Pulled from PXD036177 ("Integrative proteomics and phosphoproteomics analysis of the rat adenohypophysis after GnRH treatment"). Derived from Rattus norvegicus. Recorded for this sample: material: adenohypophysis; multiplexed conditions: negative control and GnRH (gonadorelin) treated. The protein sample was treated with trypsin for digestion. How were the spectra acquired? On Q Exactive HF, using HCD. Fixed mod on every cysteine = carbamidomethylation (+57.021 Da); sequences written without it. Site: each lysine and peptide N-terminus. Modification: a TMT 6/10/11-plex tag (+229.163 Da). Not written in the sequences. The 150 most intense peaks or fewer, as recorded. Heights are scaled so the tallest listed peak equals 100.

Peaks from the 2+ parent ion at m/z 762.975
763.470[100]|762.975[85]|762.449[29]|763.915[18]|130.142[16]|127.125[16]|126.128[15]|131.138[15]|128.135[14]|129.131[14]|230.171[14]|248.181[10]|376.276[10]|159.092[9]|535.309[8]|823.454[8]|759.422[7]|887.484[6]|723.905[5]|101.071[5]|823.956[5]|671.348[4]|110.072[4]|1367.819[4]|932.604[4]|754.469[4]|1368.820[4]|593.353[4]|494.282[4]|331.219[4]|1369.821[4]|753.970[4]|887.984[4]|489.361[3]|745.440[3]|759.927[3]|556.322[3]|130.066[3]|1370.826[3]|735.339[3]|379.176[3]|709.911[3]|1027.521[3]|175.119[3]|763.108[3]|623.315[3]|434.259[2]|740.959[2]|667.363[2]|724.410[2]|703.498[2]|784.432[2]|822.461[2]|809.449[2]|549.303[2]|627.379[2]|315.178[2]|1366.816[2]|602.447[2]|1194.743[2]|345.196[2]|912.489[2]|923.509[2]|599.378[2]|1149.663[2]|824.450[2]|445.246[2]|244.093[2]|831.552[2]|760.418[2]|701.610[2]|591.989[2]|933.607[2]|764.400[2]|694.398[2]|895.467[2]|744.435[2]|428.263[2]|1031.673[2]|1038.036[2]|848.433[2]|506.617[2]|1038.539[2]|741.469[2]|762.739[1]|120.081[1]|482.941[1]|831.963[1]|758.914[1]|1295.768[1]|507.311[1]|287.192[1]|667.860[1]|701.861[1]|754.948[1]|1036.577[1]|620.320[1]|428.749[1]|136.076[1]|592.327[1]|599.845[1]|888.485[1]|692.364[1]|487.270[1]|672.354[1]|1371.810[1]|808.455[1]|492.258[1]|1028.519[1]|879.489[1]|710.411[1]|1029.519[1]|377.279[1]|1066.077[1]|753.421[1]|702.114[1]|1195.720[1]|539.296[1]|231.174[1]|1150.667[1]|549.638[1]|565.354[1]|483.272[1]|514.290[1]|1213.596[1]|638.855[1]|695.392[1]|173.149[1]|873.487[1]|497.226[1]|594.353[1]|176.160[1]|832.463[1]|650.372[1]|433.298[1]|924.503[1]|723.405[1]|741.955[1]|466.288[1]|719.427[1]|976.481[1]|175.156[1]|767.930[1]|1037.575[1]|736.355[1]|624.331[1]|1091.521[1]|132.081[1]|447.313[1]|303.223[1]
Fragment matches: y1 376.276, y2 489.361, y3 602.447, y4 703.498, y5 831.552, y6 932.604, y7 1031.673, y8 1194.743, b1 331.219, b2 494.282, b3 593.353, b4 694.398, b5 822.461, b6 923.509, b7 1036.577, b8 1149.663, a1 303.223, a2 466.288, a3 565.354, parent-18^2 753.970, parent-17^2 754.469, parent^2 762.975, immonium Q 101.071, immonium Y 136.076, tag ion 230.171, reporter ion 126.128, reporter ion 127.125, reporter ion 128.135, reporter ion 129.131, reporter ion 130.142, reporter ion 131.138, tag ion iso1 231.174, y1 iso1 377.279, b3 iso1 594.353, parent^2 iso1 763.470, y6 iso1 933.607, b7 iso1 1037.575, b8 iso1 1150.667
Leading candidate: TYVTQTLLK
Confidence in the match: firm
Other candidates: n/a
PTMs: only the fixed ones | Monoisotopic mass: 1523.9329 Da | Intensity explained: 56% | Bond coverage: 8 of 8 | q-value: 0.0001 | Source protein: Origin recognition complex subunit 5 (Orc5, A0A0G2K6D6) | Location: 44-52 | Species: Rattus norvegicus | Precursor neutral mass: 1523.935 Da | Order not shown by the fragments: none